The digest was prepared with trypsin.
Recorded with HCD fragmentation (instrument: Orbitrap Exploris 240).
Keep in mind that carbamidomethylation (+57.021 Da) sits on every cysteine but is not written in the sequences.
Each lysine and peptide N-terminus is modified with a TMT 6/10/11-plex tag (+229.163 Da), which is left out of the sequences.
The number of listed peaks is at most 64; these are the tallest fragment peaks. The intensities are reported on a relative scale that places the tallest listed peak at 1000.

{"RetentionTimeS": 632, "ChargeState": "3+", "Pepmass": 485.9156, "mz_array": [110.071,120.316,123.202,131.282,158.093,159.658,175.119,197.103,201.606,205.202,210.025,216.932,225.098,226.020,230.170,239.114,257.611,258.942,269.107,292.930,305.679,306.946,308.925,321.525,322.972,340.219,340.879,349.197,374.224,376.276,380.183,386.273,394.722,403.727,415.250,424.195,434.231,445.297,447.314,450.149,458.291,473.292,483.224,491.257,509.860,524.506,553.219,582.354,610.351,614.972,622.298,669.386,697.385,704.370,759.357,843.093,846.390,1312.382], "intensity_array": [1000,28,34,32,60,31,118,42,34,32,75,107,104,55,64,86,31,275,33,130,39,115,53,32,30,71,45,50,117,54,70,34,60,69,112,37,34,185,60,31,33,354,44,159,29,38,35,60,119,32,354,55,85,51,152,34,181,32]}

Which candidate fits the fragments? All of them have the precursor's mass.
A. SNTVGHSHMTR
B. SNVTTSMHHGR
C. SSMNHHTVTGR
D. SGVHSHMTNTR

It's D: SGVHSHMTNTR. b and y ions matched in the spectrum: 1 for A, 1 for B, 1 for C and 12 for D.

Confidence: very strong, 99%
Peak identities: imm. H (110.071), y(1)-NH3+ (158.093), y(1)+ (175.119), int. HS-CO (197.103), int. HS (225.098), intact tag (230.170), int. HM (269.107), b(4)++ (305.679), b(5)++ (349.197), b(2)+ (374.224), y(6)++ (380.183), a(3)+ (445.297), b(3)+ (473.292), y(8)-H2O++ (483.224), y(4)+ (491.257), a(4)+ (582.354), b(4)+ (610.351), y(5)+ (622.298), a(5)+ (669.386), b(5)+ (697.385), y(6)+ (759.357), y(7)+ (846.390)